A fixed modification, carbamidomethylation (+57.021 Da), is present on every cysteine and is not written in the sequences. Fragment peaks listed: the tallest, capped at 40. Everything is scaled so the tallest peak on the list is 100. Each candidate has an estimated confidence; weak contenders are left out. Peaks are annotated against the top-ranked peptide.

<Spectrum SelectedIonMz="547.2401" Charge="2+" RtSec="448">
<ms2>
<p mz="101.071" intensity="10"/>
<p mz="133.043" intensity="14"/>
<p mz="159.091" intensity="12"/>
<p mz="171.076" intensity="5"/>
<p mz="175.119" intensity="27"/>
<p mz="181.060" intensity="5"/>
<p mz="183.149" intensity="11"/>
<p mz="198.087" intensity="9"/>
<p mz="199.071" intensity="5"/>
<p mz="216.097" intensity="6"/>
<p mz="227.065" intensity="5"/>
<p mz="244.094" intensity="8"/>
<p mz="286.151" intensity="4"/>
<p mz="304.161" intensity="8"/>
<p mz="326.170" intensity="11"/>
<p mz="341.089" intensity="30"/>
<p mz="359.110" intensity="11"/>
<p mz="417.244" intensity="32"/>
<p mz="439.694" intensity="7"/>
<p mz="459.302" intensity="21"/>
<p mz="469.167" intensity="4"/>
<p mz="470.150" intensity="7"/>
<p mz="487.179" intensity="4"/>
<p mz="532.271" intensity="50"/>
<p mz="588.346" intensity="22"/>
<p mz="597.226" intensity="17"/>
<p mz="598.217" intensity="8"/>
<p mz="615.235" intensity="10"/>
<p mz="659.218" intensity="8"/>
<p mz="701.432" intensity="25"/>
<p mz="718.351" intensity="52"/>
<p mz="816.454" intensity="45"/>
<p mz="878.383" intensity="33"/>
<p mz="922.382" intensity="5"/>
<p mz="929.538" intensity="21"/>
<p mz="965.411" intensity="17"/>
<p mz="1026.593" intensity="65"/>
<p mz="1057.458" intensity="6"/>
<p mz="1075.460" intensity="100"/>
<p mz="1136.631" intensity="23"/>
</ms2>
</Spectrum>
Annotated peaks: y(1) +R at 175.119, y(2) +E at 304.161, y(3) +L at 417.244, y(4) +D at 532.271, y(5) +W at 718.351, y(6) +C at 878.383, y(6) 2+ at 439.694, y(7) +S at 965.411, b(2) +QS at 216.097, y(2)-H2O at 286.151, b(2)-H2O at 198.087, b(2)-NH3 at 199.071, b(5)-H2O at 659.218, a(1) at 101.071, imm C(cam) at 133.043, imm W at 159.091
Assignment: QSCWDLER (99%)
Molecular formula: C45H68N14O16S
Theoretical neutral mass: 1092.4658 Da
Precursor error: -0.2 ppm
Precursor neutral mass: 1092.466 Da
Probable second peptide in the scan: QDDQQPLDLEGVKR (3+, m/z 547.61): b(2) at 244.094, y(4) at 459.302, b(4) at 487.179, y(5) at 588.346, b(5) at 615.235, y(6) at 701.432, y(7) at 816.454, y(8) at 929.538, y(9) at 1026.593

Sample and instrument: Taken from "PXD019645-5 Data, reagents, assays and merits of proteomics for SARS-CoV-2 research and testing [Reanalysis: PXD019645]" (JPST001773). The protease here was trypsin. Instrument | Orbitrap Fusion Lumos.